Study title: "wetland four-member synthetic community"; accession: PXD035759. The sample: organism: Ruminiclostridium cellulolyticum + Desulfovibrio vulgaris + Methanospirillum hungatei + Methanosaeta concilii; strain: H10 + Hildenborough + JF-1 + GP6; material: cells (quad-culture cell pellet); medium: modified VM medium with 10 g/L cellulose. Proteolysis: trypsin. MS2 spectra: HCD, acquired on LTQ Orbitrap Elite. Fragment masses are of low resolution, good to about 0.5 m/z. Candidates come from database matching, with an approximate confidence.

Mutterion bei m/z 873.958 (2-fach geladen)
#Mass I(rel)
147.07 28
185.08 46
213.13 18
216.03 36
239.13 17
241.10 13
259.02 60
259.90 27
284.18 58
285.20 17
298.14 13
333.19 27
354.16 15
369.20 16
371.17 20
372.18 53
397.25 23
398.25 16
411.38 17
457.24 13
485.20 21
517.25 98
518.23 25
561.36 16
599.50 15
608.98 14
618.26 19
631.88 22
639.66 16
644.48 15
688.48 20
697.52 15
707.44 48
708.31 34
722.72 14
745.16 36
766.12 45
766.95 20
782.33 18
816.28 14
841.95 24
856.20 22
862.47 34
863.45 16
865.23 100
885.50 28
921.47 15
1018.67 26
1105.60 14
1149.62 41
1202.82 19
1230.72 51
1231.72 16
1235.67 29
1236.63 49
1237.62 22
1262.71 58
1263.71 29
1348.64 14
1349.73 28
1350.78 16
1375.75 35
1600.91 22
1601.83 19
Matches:
- EELILMRPFTPSGEK (high)
PTMs: none
Share of listed intensity explained: 52%
Backbone bonds with an ion: 10 of 14
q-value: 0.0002
Protein: Uncharacterized protein (Ccel_0698, B8I7S0)
Organism: Ruminiclostridium cellulolyticum
Observed mass: 1745.901 Da
Order not shown by the fragments: P8-F9, P11-S12, G13-E14
Annotated peaks:
147.07	y1
241.10	b2-18
259.02	b2
333.19	y3
354.16	b3-18
372.18	b3
457.24	a4
485.20	b4
517.25	y5
518.23	y5 iso1
618.26	y6
631.88	y11^2
688.48	y12^2
745.16	y13^2
862.47	y8
863.45	y8 iso1
865.23	p-18^2
885.50	b7
1018.67	y9
1149.62	y10
1230.72	b10
1231.72	b10 iso1
1262.71	y11
1263.71	y11 iso1
1375.75	y12
1600.91	b14
1601.83	b14 iso1